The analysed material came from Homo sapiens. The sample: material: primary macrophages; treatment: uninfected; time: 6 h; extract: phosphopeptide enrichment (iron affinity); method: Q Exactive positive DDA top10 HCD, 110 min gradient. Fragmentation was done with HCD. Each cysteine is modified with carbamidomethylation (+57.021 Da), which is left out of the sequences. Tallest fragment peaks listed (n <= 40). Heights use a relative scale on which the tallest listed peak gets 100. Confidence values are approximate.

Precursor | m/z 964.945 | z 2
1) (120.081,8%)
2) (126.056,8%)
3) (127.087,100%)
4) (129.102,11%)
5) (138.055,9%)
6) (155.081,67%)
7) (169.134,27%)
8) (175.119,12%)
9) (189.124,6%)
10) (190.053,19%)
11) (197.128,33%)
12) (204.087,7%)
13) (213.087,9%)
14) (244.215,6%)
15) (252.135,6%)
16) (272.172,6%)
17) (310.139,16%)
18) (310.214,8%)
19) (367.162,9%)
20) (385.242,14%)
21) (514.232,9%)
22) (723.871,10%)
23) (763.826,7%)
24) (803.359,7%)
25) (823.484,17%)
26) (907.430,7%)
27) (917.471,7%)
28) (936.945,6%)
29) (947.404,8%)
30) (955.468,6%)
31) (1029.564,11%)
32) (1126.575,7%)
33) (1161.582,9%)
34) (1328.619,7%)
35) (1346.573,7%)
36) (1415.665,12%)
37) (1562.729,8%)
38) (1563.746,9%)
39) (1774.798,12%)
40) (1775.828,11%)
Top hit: GPPDFSSDEEREPTPVLG (prob. 99%)
Calculated monoisotopic mass: 1927.8800 Da
Share of listed intensity explained: 68%
From protein: Lamina-associated polypeptide 2, isoform alpha (TMPO, P42166)
Position in protein: 61-78
Taxon: Homo sapiens
Precursor neutral mass: 1927.875 Da
Assignments:
1) (120.081,8%) <immonium F>
2) (126.056,8%) <?>
3) (127.087,100%) <a2>
4) (129.102,11%) <?>
5) (138.055,9%) <?>
6) (155.081,67%) <b2>
7) (169.134,27%) <internal PV-CO>
8) (175.119,12%) <?>
9) (189.124,6%) <y2>
10) (190.053,19%) <?>
11) (197.128,33%) <internal PV>
12) (204.087,7%) <?>
13) (213.087,9%) <internal PD>
14) (244.215,6%) <?>
15) (252.135,6%) <b3>
16) (272.172,6%) <?>
17) (310.139,16%) <internal PPD>
18) (310.214,8%) <internal PVL>
19) (367.162,9%) <b4>
20) (385.242,14%) <y4>
21) (514.232,9%) <b5>
22) (723.871,10%) <?>
23) (763.826,7%) <b14-H2O++>
24) (803.359,7%) <?>
25) (823.484,17%) <?>
26) (907.430,7%) <?>
27) (917.471,7%) <?>
28) (936.945,6%) <?>
29) (947.404,8%) <?>
30) (955.468,6%) <?>
31) (1029.564,11%) <?>
32) (1126.575,7%) <y10>
33) (1161.582,9%) <?>
34) (1328.619,7%) <y12>
35) (1346.573,7%) <b12>
36) (1415.665,12%) <y13>
37) (1562.729,8%) <y14>
38) (1563.746,9%) <y14 13C>
39) (1774.798,12%) <y16>
40) (1775.828,11%) <?>